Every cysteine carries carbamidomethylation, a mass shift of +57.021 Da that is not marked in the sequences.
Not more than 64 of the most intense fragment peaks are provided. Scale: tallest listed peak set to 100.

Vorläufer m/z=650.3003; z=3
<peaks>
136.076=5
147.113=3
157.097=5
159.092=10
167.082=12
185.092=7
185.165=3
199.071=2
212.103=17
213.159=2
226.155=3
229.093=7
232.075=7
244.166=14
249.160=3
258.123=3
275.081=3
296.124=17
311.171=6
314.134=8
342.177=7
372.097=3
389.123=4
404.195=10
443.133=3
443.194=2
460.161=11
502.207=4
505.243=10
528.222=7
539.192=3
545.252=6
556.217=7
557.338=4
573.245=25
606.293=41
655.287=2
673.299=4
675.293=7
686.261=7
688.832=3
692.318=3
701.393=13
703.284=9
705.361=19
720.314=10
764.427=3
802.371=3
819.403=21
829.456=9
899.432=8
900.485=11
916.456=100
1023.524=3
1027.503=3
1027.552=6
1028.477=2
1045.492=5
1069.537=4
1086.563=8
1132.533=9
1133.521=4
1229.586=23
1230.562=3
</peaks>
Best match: ACNNIFPSEPNVTTCPK [99%]
Chemical formula: C82H129N23O28S2 | Precursor mass error: -1.4 ppm | Backbone bonds with an ion: 14 of 16 | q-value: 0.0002 | Source protein: Uncharacterized protein (SMACR_01839, A0A8S9A0M4) | Measured neutral mass: 1947.879 Da
Peak labels: y8 (916.456); y5 (606.293); b5 (573.245); y11 (1229.586); y7 (819.403); y6 (705.361); internal-PN (212.103); internal-PSE-H2O (296.124); y2 (244.166); internal-PS-H2O (167.082); b4 (460.161); b6 (720.314); y3 (404.195); y4 (505.243); b6-NH3 (703.284); y10 (1132.533); y8-NH3 (899.432); internal-PSE (314.134); internal-NN (229.093); b2 (232.075); internal-NNI (342.177); b5-NH3 (556.217); internal-PS (185.092); a5 (545.252); internal-PNV (311.171); y9 (1045.492); internal-PS-CO (157.097); internal-CNN (389.123); internal-PNVTTC (673.299); internal-CNNI (502.207); y12 2+ (688.832); b4-NH3 (443.133); internal-CN (275.081); y2-H2O (226.155); y1 (147.113); a6 (692.318); y7-NH3 (802.371); y9-NH3 (1028.477)

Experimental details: Sample source (organism): Sordaria macrospora. Recorded for this sample: material: mycelium; medium: biomalt maize medium (BMM), liquid; time: 3 days growth; extract: anti-TagRFP-T pulldown, in-gel tryptic digest. The proteins were cleaved with trypsin. Mass spectrometer: Q Exactive HF. These are deconvoluted peaks, so an ion of higher charge, the precursor included, can appear at its 1+ m/z.